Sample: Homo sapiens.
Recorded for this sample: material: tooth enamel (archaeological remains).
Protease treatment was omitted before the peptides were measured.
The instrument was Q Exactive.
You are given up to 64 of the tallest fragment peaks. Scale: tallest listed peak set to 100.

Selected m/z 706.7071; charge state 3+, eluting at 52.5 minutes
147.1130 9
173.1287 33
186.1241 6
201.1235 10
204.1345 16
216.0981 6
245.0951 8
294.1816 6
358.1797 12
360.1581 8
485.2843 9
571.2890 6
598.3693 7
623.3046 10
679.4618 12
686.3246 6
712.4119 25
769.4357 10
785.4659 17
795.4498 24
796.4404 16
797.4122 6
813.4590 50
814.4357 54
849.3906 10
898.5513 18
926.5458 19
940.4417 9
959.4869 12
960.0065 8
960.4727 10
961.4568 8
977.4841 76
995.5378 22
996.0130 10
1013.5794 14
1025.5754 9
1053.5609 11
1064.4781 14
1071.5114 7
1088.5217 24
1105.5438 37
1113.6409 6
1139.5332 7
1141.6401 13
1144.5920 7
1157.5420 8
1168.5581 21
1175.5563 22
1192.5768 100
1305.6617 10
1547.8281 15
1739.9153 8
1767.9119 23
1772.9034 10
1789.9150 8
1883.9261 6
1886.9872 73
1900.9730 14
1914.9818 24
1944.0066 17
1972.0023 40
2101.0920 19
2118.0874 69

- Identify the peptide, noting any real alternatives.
  SLQRLNTLSQYSRYGFGK
ID confidence: 0.99

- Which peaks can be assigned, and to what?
  147.1130 → y(1)
173.1287 → a(2)
186.1241 → y(2)-H2O
201.1235 → b(2)
204.1345 → y(2)
216.0981 → internal-NT
485.2843 → b(4)
571.2890 → y(5)
598.3693 → b(5)
712.4119 → b(6)
785.4659 → a(7)
795.4498 → b(7)-H2O
796.4404 → b(7)-NH3
813.4590 → b(7)
898.5513 → a(8)
926.5458 → b(8)
977.4841 → y(8)
1013.5794 → b(9)
1088.5217 → y(9)-NH3
1105.5438 → y(9)
1113.6409 → a(10)
1141.6401 → b(10)
1175.5563 → y(10)-NH3
1192.5768 → y(10)
1305.6617 → y(11)
1547.8281 → b(13)
1739.9153 → a(15)
1767.9119 → b(15)
1772.9034 → y(15)-NH3
1886.9872 → a(16)
1900.9730 → y(16)-NH3
1914.9818 → b(16)
1944.0066 → a(17)
1972.0023 → b(17)

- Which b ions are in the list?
  b2, b4, b5, b6, b7, b8, b9, b10, b13, b15, b16 and b17.

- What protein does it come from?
  Ameloblastin (AMBN, Q9NP70), residues 52 to 69.